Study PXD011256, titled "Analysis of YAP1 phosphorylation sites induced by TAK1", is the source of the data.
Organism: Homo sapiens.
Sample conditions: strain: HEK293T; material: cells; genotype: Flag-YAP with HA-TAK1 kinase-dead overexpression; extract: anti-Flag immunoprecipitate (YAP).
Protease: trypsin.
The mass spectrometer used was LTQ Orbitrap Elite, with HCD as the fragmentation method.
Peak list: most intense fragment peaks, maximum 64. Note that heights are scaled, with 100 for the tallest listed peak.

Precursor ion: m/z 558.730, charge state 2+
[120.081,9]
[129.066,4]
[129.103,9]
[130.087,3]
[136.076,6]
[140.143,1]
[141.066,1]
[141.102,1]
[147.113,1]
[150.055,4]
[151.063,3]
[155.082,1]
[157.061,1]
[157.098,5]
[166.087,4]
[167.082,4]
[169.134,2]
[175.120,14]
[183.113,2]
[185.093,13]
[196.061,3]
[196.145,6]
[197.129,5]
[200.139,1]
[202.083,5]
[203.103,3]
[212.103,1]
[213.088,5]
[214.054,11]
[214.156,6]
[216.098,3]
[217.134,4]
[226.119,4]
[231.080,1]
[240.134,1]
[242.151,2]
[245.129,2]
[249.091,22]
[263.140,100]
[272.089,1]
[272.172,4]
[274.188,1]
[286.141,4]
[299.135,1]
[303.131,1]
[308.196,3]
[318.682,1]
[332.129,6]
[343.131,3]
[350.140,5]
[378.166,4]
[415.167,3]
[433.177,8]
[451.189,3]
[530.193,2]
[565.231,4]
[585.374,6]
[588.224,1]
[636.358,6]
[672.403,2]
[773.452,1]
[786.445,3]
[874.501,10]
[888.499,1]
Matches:
1. TM(+15.99)TTNSSDPF, probability 99%
PTMs: oxidation on M2
Chemical formula: C45H69N11O20S
Calculated mass: 1115.4441 Da
Bond coverage: 7 of 9
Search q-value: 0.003
Species: Homo sapiens
Stretches of unproven order: T1-M2
Fragment annotation: y2 = 263.140, b2 = 249.091, b2-64 = 185.093, immonium F = 120.081, b4-18 = 433.177, b3-18 = 332.129, b3 = 350.140, internal NS = 202.083, internal DP = 213.088, y3 = 378.166, y1 = 166.087, b3-64 = 286.141, b5 = 565.231, internal TN = 216.098, internal TT = 203.103, b4 = 451.189, y2-18 = 245.129, internal TNS = 303.131, b2-18 = 231.080